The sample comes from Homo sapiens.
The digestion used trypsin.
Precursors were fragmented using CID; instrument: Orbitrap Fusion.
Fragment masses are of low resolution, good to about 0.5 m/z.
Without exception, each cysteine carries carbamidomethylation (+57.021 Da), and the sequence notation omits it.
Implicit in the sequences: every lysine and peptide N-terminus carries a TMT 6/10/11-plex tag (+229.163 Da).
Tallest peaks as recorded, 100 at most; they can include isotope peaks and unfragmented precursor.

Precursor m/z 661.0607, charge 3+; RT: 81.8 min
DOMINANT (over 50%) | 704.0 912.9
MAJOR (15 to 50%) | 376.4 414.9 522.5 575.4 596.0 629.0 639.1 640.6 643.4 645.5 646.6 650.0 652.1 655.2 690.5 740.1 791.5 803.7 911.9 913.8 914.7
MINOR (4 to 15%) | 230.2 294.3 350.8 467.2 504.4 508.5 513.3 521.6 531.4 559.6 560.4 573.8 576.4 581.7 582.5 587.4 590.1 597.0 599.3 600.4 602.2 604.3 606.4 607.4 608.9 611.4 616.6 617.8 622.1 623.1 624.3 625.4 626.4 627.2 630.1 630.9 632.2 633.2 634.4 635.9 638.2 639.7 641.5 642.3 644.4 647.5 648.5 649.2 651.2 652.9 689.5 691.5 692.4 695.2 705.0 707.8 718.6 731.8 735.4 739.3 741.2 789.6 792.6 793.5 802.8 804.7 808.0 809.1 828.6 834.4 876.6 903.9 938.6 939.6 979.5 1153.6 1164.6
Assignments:
- 376.4: y1
- 504.4: y2
- 575.4: y3
- 690.5: y4
- 791.5: y5
- 938.6: y6
- 1153.6: y8
- 587.4: b1
- 828.6: b3
- 414.9: b3²⁺
- 522.5: b5²⁺
- 596.0: b6²⁺
- 646.6: b7²⁺
- 704.0: b8²⁺
- 803.7: b10²⁺
- 655.2: prec-H2O³⁺
- 576.4: y3 iso1
- 691.5: y4 iso1
- 792.6: y5 iso1
- 939.6: y6 iso1
Putative peptide: KIQSQFTDAQK (99%)
Modified residues: only the fixed ones
Molecular formula: C80[13C]12H152N19[15N]3O25
Calculated monoisotopic mass: 1980.1613 Da
Backbone bonds with an ion: 8 of 10
From protein: Desmoplakin (DSP, P15924)
Protein's organism: Homo sapiens
Neutral mass: 1980.160 Da
Stretches of unproven order: I2-Q3, S4-Q5